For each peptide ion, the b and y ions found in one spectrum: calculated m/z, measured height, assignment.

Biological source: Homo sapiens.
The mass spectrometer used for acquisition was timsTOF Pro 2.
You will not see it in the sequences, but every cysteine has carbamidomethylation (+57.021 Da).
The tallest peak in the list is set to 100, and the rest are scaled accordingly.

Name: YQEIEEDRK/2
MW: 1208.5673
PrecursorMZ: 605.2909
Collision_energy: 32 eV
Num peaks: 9
292.129 78 b2
303.214 88 y2
418.241 84 y3
421.172 89 b3
547.283 49 y4
676.326 100 y5
789.410 43 y6
918.453 46 y7
1046.511 26 y8

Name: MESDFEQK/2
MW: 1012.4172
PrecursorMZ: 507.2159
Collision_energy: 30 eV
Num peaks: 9
261.090 21 b2
275.171 20 y2
404.214 29 y3
463.149 20 b4
551.282 35 y4
666.309 34 y5
739.260 20 b6
753.341 100 y6
882.384 46 y7

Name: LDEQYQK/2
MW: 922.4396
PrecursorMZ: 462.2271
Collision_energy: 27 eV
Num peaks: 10
229.118 23 b2
275.171 8 y2
358.161 15 b3
438.235 33 y3
486.219 13 b4
566.293 19 y4
649.283 16 b5
695.336 100 y5
777.341 8 b6
810.363 68 y6